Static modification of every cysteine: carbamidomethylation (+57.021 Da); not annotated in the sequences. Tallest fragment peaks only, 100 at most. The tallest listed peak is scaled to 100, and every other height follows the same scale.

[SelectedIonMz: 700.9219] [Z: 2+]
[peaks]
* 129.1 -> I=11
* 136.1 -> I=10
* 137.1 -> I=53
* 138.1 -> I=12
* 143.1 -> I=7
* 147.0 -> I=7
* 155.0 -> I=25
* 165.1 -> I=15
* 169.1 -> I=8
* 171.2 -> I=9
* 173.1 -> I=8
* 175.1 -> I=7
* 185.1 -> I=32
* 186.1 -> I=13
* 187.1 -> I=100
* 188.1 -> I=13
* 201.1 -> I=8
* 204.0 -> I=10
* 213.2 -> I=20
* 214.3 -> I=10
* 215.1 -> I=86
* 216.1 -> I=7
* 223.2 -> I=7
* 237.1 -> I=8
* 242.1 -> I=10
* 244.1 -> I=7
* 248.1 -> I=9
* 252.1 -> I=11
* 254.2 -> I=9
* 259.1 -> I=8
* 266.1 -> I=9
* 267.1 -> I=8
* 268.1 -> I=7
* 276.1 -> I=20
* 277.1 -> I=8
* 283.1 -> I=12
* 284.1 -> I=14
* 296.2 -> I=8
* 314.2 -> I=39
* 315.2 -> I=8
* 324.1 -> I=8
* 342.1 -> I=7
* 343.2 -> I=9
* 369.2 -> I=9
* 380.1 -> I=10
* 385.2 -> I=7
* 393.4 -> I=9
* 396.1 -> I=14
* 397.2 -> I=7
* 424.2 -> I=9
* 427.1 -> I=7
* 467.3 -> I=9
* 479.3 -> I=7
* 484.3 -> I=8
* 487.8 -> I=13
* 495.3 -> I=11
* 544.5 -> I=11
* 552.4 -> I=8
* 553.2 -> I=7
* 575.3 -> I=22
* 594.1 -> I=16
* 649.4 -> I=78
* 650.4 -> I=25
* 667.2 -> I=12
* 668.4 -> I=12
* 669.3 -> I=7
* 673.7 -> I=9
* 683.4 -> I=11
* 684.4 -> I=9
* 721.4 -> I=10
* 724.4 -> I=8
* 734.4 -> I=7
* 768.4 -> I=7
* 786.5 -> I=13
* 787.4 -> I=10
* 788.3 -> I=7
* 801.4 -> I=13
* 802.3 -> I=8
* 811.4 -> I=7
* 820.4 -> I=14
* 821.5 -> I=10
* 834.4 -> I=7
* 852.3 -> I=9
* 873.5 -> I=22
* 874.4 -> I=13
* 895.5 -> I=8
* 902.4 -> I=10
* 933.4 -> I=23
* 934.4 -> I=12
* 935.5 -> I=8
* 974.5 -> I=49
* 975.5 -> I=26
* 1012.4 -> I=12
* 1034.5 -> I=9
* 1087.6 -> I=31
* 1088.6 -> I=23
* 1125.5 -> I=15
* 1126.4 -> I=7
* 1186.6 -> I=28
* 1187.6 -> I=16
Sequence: TIVITSHPGQIVK(+8)
Posterior probability: 99%
Modifications: a heavy SILAC label on K13; Elemental formula: C57[13C]6H109N15[15N]2O18; Theoretical neutral mass: 1399.8278 Da; Mass error: +1.0 ppm; Protein match: DnaJ homolog subfamily A member 1 (DNAJA1, P31689); Position in protein: 284-296; Protein's organism: Homo sapiens; Neutral mass: 1399.829 Da
Fragment ions:
- a2+, 187.1
- b2+, 215.1
- y6+, 649.4
- y1-H2O+, 137.1
- y9+, 974.5
- b3+, 314.2
- y10+, 1087.6
- y11+, 1186.6
- y9+ M+1, 975.5
- y6+ M+1, 650.4
- y1+, 155.0
- y10+ M+1, 1088.6
- y8+, 873.5
- y11+ M+1, 1187.6
- y8+ M+1, 874.4
- y9++, 487.8
- y7+, 786.5
- y4+, 495.3
- y10++, 544.5
- b10+, 1034.5
- y2+, 254.2
- b3-H2O+, 296.2
- a7+, 724.4
- y5+, 552.4
- y2-NH3+, 237.1
- b4+, 427.1
- y7-H2O+, 768.4
- b7-H2O+, 734.4

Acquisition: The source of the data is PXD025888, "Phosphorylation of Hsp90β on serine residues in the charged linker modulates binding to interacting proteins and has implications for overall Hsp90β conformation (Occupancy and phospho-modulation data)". The origin of the sample is Homo sapiens. Spectrometer: Orbitrap Fusion. Expect fragment mass errors of up to 0.5 m/z.